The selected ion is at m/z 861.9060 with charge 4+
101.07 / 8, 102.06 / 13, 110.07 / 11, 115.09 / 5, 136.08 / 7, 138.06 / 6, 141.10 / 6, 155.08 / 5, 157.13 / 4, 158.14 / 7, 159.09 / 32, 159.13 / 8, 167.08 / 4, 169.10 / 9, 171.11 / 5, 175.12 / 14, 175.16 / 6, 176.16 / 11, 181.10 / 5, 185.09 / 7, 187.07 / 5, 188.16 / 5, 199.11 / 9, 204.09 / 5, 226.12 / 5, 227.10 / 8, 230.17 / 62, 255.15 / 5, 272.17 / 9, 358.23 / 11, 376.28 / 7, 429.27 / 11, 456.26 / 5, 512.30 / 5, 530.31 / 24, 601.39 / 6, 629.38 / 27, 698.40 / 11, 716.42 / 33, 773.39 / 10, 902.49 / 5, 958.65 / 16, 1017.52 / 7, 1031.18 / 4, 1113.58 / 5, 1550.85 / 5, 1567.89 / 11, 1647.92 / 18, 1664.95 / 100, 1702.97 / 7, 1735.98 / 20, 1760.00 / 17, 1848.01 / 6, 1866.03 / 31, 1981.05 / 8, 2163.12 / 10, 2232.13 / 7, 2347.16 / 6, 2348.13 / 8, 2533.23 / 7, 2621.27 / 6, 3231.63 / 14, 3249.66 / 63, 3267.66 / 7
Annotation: {"175.12": "y1 +R", "272.17": "y2 +P", "456.26": "y4 +PS", "773.39": "y7 +PGY", "1113.58": "y10 +PSR", "1567.89": "y12 +PK(+229.16)", "1664.95": "y13 +P", "1735.98": "y14 +A", "358.23": "b1 +(+229.16)-Q", "429.27": "b2 +A", "530.31": "b3 +T", "629.38": "b4 +V", "716.42": "b5 +S", "902.49": "b6 +W", "1017.52": "b7 +D", "255.15": "y2-NH3", "1550.85": "y12-NH3", "1647.92": "y13-NH3", "2163.12": "y19-H3PO4", "512.30": "b3-H2O", "698.40": "b5-H2O", "601.39": "a4", "141.10": "internal-AP-CO", "155.08": "internal-PG", "167.08": "internal-PS-H2O", "169.10": "internal-AP", "185.09": "internal-PS", "101.07": "immonium Q", "102.06": "immonium E", "136.08": "immonium Y", "159.09": "immonium W", "230.17": "tag ion"}
Possible peptides: {"(+229.16)-QATVSWDS(+79.97)GGS(+79.97)DEAPPK(+229.16)PSRPGYPSPR": "secure, 99%"}
Modifications: a TMT 6/10/11-plex tag on the N-terminus, phosphorylation on S8, phosphorylation on S11 and a TMT 6/10/11-plex tag on K17
Chemical formula: C138[13C]8H226N38[15N]2O52P2
Monoisotopic mass: 3443.5954 Da
Error: -0.1 ppm
Explained intensity: 62%
Neutral mass: 3443.595 Da

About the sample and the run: The sample analysed here came from Homo sapiens. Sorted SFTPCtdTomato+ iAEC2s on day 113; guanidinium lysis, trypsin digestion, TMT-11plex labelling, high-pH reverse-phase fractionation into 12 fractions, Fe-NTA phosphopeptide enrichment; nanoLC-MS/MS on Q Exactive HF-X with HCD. Sample details: strain: SPC2 induced pluripotent stem cell line; material: iPSC-derived alveolar epithelial type 2 cells; time: day 113 of differentiation; medium: CK+DCI medium, 3D Matrigel alveolospheres. Proteolytic enzyme: trypsin. The peptides were measured on Q Exactive HF-X. These are deconvoluted peaks, so an ion of higher charge, the precursor included, can appear at its 1+ m/z.